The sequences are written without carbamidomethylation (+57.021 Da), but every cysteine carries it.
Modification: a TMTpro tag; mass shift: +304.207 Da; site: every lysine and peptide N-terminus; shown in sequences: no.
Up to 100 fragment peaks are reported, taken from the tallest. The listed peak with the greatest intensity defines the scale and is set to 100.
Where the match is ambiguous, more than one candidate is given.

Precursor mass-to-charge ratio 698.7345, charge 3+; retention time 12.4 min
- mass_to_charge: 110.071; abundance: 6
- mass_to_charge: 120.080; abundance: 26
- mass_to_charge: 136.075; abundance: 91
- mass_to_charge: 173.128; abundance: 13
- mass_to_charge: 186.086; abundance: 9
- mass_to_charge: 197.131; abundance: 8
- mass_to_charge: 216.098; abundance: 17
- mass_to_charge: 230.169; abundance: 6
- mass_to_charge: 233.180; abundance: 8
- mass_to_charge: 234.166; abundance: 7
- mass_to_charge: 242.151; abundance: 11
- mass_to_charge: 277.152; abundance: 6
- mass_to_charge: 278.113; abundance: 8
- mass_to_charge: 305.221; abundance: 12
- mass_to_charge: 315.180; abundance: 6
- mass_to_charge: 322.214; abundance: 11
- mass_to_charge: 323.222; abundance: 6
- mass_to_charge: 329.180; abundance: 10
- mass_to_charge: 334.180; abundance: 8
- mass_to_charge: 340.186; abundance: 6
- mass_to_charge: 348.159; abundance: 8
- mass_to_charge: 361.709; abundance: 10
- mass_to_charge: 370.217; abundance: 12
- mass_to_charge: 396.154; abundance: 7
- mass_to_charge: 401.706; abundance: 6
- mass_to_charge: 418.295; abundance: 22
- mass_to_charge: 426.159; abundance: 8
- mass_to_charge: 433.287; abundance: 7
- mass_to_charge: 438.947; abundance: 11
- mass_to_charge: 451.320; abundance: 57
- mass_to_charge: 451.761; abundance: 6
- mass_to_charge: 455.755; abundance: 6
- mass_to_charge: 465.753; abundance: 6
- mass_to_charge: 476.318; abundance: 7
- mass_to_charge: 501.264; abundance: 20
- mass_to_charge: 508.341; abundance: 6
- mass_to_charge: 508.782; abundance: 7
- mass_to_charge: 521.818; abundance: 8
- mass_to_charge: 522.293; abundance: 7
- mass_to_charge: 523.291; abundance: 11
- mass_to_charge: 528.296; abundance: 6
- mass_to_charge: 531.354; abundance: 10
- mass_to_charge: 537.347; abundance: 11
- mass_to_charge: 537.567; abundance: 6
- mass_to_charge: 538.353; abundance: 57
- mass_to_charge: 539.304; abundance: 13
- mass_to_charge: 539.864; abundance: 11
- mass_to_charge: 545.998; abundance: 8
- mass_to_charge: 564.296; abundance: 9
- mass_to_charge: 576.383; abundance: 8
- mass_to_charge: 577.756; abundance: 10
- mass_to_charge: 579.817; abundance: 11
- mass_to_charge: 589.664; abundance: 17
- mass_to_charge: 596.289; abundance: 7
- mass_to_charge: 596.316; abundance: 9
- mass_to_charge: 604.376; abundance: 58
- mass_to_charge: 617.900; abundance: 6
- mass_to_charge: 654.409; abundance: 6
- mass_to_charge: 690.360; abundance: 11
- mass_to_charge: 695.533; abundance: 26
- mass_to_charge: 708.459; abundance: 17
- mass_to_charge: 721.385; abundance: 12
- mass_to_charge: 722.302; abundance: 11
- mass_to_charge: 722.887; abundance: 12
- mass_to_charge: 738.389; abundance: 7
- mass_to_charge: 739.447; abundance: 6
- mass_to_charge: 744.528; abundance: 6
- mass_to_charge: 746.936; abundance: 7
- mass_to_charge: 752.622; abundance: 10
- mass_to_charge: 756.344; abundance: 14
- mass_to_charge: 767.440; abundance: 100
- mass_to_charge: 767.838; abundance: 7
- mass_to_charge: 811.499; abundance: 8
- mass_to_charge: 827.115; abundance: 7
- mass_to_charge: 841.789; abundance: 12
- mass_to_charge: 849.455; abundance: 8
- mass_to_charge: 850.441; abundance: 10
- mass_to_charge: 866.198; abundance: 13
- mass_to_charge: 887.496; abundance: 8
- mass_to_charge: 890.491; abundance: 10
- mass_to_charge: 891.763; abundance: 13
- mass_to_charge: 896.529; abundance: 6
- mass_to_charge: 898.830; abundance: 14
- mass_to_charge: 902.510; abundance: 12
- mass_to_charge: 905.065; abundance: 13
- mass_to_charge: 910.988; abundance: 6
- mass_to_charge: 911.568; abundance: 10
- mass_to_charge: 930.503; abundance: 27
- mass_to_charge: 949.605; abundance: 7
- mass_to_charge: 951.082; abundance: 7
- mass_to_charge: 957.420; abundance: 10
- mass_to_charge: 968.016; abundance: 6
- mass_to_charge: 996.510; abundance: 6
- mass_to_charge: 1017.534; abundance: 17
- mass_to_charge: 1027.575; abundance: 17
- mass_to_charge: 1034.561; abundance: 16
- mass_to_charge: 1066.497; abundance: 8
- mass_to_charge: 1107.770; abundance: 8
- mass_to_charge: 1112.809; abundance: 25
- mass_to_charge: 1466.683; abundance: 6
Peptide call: LWYYSQLQGLSK (prob. 99%)
PTMs: only the fixed ones
Formula: C87[13C]14H154N18[15N]4O25
Calculated mass: 2093.1807 Da
Error: +0.5 ppm
Explained intensity: 37%
Bond coverage: 9 of 11
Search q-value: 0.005
Organism: Homo sapiens
Precursor neutral mass: 2093.182 Da
Order not shown by the fragments: L7-Q8, G9-L10
Explained peaks:
| m/z | ion |
|---|---|
| 451.320 | y1 |
| 538.353 | y2 |
| 708.459 | y4 |
| 949.605 | y6 |
| 418.295 | b1 |
| 604.376 | b2 |
| 767.440 | b3 |
| 930.503 | b4 |
| 1017.534 | b5 |
| 576.383 | a2 |
| 739.447 | a3 |
| 902.510 | a4 |
| 329.180 | int. SQL |
| 136.075 | immonium Y |

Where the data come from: The sample originates from Homo sapiens. Experimental condition: run type: fraction series; material: spinal cord tissue; extract: high-pH reversed-phase peptide fraction; fraction: 43. Proteins were proteolysed with trypsin. Instrument: Orbitrap Astral; fragmentation: HCD.